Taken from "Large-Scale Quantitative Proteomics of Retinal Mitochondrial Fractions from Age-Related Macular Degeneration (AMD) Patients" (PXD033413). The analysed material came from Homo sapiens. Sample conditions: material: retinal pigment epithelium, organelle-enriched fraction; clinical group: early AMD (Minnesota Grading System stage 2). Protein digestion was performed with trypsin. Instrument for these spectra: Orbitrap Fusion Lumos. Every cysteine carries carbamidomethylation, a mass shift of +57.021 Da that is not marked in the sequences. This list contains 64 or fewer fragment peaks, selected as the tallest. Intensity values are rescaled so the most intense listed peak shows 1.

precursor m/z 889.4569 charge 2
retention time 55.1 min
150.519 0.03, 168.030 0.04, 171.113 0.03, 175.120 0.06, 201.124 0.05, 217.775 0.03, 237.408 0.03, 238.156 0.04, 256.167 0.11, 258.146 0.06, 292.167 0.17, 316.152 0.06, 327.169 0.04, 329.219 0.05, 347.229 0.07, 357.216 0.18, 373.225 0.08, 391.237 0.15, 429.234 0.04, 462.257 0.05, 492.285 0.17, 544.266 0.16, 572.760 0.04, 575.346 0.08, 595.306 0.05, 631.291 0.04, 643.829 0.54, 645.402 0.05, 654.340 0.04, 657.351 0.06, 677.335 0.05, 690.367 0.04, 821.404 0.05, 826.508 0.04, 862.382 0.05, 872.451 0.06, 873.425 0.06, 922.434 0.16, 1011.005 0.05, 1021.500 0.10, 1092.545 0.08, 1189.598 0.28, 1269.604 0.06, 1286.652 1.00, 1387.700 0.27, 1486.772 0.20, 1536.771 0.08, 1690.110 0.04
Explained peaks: 175.120 -> y1+; 677.335 -> y5+; 922.434 -> y8+; 1021.500 -> y9+; 1092.545 -> y10+; 1189.598 -> y11+; 595.306 -> y11++; 1286.652 -> y12+; 643.829 -> y12++; 1387.700 -> y13+; 1486.772 -> y14+; 292.167 -> b2+; 391.237 -> b3+; 492.285 -> b4+; 373.225 -> b3-H2O+; 171.113 -> internal AV; 201.124 -> internal VT; 258.146 -> internal VTG; 329.219 -> internal KVT
Call: YKVTPPAVTGSPEFER
Posterior probability: 99%
Precursor error: -3.0 ppm; Bonds covered: 9 of 15; Species: Homo sapiens; Order not fixed by the main ion series: Y1-K2, T9-S11, P12-E15